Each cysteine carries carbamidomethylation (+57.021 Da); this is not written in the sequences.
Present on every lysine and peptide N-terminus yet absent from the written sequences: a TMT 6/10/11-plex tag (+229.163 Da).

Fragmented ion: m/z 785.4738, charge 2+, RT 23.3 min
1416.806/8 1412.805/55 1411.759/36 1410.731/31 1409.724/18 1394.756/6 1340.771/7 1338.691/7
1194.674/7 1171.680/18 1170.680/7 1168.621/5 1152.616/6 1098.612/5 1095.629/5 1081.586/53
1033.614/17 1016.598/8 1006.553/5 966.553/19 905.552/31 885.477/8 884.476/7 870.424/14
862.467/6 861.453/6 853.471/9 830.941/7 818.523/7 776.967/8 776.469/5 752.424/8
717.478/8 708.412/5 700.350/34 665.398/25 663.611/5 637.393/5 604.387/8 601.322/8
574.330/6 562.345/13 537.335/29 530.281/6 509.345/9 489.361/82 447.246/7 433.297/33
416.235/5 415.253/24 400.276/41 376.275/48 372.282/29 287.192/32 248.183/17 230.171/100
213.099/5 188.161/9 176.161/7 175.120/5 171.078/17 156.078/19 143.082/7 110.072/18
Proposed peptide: GIHQSTIDLK (confidence 0.99)
Modifications: only the fixed ones | Mass error: +2.5 ppm | Cleavages seen: 9 of 9 | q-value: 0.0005 | Protein's organism: Homo sapiens | Neutral mass: 1568.933 Da | Order not shown by the fragments: none
Peak assignments: y1 +K 376.275; y2 +L 489.361; y3 +D 604.387; y4 +I 717.478; y5 +T 818.523; y6 +S 905.552; y7 +Q 1033.614; y8 +H 1170.680; b1 +G 287.192; b2 +I 400.276; b3 +H 537.335; b4 +Q 665.398; b5 +S 752.424; b6 +T 853.471; b7 +I 966.553; b8 +D 1081.586; b9 +L 1194.674; y7-NH3 1016.598; a2 372.282; a3 509.345; precursor-H2O^2 776.469; precursor-NH3^2 776.967; Imm-H 110.072; intact tag 230.171

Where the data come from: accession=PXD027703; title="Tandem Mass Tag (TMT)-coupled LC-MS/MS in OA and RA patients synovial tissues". In terms of species, the sample is from Homo sapiens. Synovial tissue lysed in SDT buffer (SDS, Tris, DTT), trypsin digestion, TMT labelling, high pH reversed-phase fractionation into fractions, LC-MS/MS on Q Exactive. Recorded for this sample: run type: fraction series; material: synovial tissue; mixed groups: rheumatoid arthritis pools and osteoarthritis pools; extract: high pH reversed-phase peptide fraction. Protease used: trypsin. MS2 spectra: HCD, acquired on Q Exactive.